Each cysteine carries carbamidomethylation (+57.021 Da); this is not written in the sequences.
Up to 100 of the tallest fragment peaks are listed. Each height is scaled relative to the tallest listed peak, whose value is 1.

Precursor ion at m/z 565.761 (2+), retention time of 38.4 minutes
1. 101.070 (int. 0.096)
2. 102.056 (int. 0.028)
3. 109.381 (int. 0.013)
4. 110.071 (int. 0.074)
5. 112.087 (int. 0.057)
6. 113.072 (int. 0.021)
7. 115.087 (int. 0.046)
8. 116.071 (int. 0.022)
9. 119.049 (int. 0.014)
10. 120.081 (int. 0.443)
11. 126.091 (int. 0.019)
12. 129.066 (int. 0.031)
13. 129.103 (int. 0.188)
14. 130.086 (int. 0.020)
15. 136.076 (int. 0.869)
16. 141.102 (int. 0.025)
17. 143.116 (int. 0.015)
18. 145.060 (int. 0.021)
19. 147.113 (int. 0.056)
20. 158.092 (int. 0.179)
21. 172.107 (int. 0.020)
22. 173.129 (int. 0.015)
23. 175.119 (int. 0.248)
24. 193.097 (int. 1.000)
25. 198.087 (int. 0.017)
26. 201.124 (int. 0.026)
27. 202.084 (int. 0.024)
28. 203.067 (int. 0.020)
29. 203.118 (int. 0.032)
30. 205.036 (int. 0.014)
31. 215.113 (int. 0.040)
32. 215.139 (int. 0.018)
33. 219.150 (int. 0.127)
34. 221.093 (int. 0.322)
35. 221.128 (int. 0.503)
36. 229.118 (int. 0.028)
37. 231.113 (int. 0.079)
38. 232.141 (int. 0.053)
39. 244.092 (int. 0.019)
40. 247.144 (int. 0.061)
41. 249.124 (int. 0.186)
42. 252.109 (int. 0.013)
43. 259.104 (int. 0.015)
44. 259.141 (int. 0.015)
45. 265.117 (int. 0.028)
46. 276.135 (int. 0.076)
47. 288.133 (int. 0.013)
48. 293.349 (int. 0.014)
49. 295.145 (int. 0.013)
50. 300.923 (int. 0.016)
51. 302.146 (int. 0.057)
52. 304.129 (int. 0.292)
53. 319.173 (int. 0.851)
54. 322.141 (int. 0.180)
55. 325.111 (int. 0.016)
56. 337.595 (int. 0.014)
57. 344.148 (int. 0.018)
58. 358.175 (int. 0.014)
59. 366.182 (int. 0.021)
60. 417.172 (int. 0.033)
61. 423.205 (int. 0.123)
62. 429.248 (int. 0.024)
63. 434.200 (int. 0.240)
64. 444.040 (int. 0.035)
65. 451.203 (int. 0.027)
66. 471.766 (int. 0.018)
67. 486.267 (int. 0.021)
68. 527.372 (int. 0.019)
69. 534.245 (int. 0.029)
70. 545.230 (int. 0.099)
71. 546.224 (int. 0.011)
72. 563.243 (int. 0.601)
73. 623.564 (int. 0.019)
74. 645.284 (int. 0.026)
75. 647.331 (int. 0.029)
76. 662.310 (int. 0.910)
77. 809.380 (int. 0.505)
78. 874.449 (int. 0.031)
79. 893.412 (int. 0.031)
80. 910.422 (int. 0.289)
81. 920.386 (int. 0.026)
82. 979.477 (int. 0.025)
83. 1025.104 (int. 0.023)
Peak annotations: y1 at 175.119 | y2 at 232.141 | y3 at 319.173 | y4 at 434.200 | y5 at 563.243 | y6 at 662.310 | y7 at 809.380 | y8 at 910.422 | b2 at 221.093 | b3 at 322.141 | y1-17 at 158.092 | y2-17 at 215.113 | y3-17 at 302.146 | y4-17 at 417.172 | y5-18 at 545.230 | y6-17 at 645.284 | b3-18 at 304.129 | b4-18 at 451.203 | a2 at 193.097 | int. SG at 145.060 | int. VE-28 at 201.124 | int. DS at 203.067 | int. FV-28 at 219.150 | int. TF-28 at 221.128 | int. VE at 229.118 | int. TF-18 at 231.113 | int. FV at 247.144 | int. TF at 249.124 | int. YT at 265.117 | int. VED at 344.148 | imm(E) at 102.056 | imm(R-17) at 112.087 | imm(F) at 120.081 | imm(Y) at 136.076
Sequences that fit:
1. GYTFVEDSGR (0.99)
Modified residues: none; Elemental formula: C49H71N13O18; Share of listed intensity explained: 85%; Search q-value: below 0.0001; Source protein: Carbamate kinase (yqeA, A0A0B7GV03); Residues: 146-155; Measured neutral mass: 1129.507 Da; Stretches of unproven order: G1-Y2

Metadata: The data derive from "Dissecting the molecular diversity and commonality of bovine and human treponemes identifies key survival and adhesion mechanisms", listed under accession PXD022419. Sample details: material: cell pellet. The sample was digested using trypsin. Measurements were performed with Q Exactive as the instrument.